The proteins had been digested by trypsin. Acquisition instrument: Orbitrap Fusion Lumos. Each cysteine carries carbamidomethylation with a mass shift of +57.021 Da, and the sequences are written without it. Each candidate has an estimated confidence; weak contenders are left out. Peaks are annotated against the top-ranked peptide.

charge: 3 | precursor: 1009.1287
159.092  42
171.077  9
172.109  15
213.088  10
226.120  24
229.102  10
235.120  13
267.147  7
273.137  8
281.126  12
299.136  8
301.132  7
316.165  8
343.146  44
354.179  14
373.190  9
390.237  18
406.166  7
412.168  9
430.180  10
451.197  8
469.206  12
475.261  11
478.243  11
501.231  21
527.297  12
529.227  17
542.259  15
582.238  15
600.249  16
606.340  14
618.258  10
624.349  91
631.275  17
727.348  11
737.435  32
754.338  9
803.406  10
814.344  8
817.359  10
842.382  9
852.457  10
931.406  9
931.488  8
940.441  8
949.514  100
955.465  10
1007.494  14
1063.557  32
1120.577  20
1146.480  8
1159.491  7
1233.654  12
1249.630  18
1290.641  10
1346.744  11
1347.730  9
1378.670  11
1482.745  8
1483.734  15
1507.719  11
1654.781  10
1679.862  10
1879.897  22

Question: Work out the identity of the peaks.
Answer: imm. W at 159.092, b2-H2O at 171.077, internal-PD at 213.088, internal-PQ at 226.120, internal-MP at 229.102, internal-PH at 235.120, internal-NW-CO at 273.137, internal-SGPG at 299.136, internal-NW at 301.132, internal-PMN at 343.146, internal-PQF at 373.190, y4 at 390.237, internal-FEE at 406.166, b6-H2O at 469.206, y9²⁺ at 475.261, internal-PHTAA at 478.243, y5 at 527.297, internal-PMNW at 529.227, b7-H2O at 600.249, y6-H2O at 606.340, b7 at 618.258, y6 at 624.349, internal-PQFEE at 631.275, y7 at 737.435, internal-PMNWPQ at 754.338, internal-PQFEEW at 817.359, y8 at 852.457, y9-H2O at 931.488, y16²⁺ at 940.441, y9 at 949.514, y10 at 1063.557, b11 at 1146.480, y11 at 1249.630, y12 at 1378.670, y13 at 1507.719, y14 at 1654.781, y16 at 1879.897

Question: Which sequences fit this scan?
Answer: STSGPGMPMNWPQFEEWNPDLPHTAAK
Confidence: firm

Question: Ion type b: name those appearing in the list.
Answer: b7 and b11.